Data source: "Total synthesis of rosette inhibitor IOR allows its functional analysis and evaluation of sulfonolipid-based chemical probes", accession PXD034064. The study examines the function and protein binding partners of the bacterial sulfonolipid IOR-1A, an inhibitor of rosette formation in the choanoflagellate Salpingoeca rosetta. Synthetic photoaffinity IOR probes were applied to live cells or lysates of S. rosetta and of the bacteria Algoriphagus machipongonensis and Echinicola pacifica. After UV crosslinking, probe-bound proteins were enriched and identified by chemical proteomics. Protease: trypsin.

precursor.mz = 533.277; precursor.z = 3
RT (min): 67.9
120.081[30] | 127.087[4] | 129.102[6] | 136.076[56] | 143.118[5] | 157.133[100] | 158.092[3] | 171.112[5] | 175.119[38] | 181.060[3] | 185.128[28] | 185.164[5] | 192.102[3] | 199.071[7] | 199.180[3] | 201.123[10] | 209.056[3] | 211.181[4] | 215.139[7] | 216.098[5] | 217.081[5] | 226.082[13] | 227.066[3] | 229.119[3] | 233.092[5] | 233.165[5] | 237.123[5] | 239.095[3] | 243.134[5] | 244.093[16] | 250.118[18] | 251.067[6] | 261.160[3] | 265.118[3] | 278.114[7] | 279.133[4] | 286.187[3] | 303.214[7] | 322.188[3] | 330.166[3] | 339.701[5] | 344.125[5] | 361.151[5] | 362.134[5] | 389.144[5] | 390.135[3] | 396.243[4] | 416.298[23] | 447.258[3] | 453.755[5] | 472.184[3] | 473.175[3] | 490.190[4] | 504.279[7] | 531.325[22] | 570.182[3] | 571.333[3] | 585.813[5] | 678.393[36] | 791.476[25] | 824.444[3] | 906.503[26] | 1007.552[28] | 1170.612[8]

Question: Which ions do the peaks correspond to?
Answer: imm(F) (120.081), imm(Y) (136.076), a2 (157.133), y1-NH3 (158.092), y1 (175.119), b2 (185.128), int. TD-H2O (199.071), int. DL-CO (201.123), int. LE-CO (215.139), int. EN-CO (216.098), int. TD (217.081), int. EN-H2O (226.082), int. DL (229.119), int. LF-CO (233.165), int. YT-CO (237.123), int. LE (243.134), int. EN (244.093), int. NY-CO (250.118), int. LF (261.160), int. YT (265.118), int. NY (278.114), y2-NH3 (286.187), y2 (303.214), int. TDL (330.166), y5++ (339.701), y6++ (396.243), y3 (416.298), y7++ (453.755), y8++ (504.279), y4 (531.325), y9++ (585.813), y5 (678.393), y6 (791.476), y7 (906.503), y8 (1007.552), y9 (1170.612)

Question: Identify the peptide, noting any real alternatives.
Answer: ALENYTDLFDIKR
ID confidence: secure, 99%

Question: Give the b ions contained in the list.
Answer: b2.